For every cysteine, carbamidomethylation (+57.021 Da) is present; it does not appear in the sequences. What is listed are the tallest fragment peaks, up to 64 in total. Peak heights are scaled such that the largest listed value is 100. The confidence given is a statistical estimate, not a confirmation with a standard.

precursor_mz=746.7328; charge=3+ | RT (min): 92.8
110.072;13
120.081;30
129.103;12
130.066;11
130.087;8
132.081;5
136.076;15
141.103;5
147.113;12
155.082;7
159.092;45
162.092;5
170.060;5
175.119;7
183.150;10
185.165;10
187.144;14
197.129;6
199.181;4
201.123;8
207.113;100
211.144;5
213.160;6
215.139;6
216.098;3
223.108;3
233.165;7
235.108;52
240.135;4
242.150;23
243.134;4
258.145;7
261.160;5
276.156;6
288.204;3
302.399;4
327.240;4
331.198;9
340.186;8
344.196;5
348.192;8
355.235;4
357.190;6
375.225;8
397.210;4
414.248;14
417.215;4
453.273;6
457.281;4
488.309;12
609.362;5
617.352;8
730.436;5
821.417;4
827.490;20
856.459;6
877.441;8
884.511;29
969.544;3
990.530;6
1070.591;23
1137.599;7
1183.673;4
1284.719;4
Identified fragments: 147.113 y(1)+, 276.156 y(2)+, 375.225 y(3)+, 488.309 y(4)+, 617.352 y(5)+, 730.436 y(6)+, 827.490 y(7)+, 414.248 y(7)++, 884.511 y(8)+, 1070.591 y(9)+, 1183.673 y(10)+, 1284.719 y(11)+, 235.108 b(2)+, 348.192 b(3)+, 129.103 y(1)-H2O+, 130.087 y(1)-NH3+, 258.145 y(2)-H2O+, 417.215 b(4)-H2O+, 207.113 a(2)+, 155.082 internal GP, 183.150 internal PL-CO, 185.165 internal LV-CO, 187.144 internal TI-CO, 197.129 internal TI-H2O, 201.123 internal LS, 211.144 internal PL, 213.160 internal LV, 215.139 internal TI, 233.165 internal FL-CO, 243.134 internal LE, 261.160 internal FL, 340.186 internal PLE, 344.196 internal K[+114.0429]T, 357.190 internal NK[+114.0429], 397.210 internal GPLE, 453.273 internal PLEL, 457.281 internal K[+114.0429]TI, 120.081 imm(F), 136.076 imm(Y), 159.092 imm(W)
Likeliest peptide: SFLSYNK[+114.0429]TIWGPLELVEK, probability 99%
Mods: a diglycine remnant of ubiquitin on K7
Molecular formula: C105H160N24O30
Precursor error: +1.5 ppm
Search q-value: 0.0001
Protein match: RUN and FYVE domain-containing protein 2 (RUFY2, Q8WXA3)
Order not shown by the fragments: S1-F2, S4-K7

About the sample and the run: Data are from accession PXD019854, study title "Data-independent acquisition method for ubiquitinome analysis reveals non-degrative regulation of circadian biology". Species of origin: Homo sapiens. Experimental condition: strain: U2OS; material: cells; treatment: MG132 (proteasome inhibitor); dose: 10 µM; time: 4 h; medium: DMEM with 10% fetal bovine serum; extract: diGly (K-ε-GG) antibody enrichment; fraction: pool P2. The peptides come from proteins digested with trypsin. Fragmentation was carried out by HCD, with Q Exactive as the instrument.